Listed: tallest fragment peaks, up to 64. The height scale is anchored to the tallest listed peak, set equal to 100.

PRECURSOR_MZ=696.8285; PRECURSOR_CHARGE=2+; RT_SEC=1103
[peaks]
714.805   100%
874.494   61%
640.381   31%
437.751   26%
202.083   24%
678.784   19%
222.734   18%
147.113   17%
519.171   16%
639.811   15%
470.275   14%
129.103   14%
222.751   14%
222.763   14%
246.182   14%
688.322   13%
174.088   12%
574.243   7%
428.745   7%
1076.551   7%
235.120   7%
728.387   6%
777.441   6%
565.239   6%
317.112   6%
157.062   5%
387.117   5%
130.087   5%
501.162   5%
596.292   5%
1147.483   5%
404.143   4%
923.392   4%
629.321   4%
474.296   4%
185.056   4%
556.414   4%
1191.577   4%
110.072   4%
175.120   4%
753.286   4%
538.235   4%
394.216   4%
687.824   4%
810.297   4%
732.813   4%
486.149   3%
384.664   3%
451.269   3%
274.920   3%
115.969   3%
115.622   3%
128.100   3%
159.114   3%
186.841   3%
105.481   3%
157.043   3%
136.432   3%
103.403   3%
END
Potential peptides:
- NSDSDPHGISHVK (99%)
Modified residues: none
Molecular formula: C57H89N19O22
Protein match: Influenza virus NS1A-binding protein (IVNS1ABP, Q9Y6Y0)
Location: 62-74
Species: Homo sapiens
Neutral mass: 1391.642 Da
Peak annotations: 874.494 -> y8, 640.381 -> y6, 437.751 -> y8 2+, 202.083 -> b2, 147.113 -> y1, 519.171 -> b5, 639.811 -> y12 2+, 470.275 -> y4, 129.103 -> y1-H2O, 246.182 -> y2, 688.322 -> parent-NH3 2+, 174.088 -> a2, 574.243 -> b11 2+, 428.745 -> y8-H2O 2+, 1076.551 -> y10, 235.120 -> int. PH, 777.441 -> y7, 565.239 -> b11-H2O 2+, 317.112 -> b3, 387.117 -> b4-NH3, 130.087 -> y1-NH3, 501.162 -> b5-H2O, 596.292 -> y11 2+, 1147.483 -> b11, 404.143 -> b4, 923.392 -> b9, 629.321 -> int. PHGISH, 185.056 -> b2-NH3, 1191.577 -> y11, 110.072 -> H immonium, 753.286 -> b7, 687.824 -> parent-H2O 2+

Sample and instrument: The material is from Homo sapiens. The sample: material: kidney tissue; method: LC-MS/MS, Q Exactive HF. The technique used to fragment the peptides was HCD.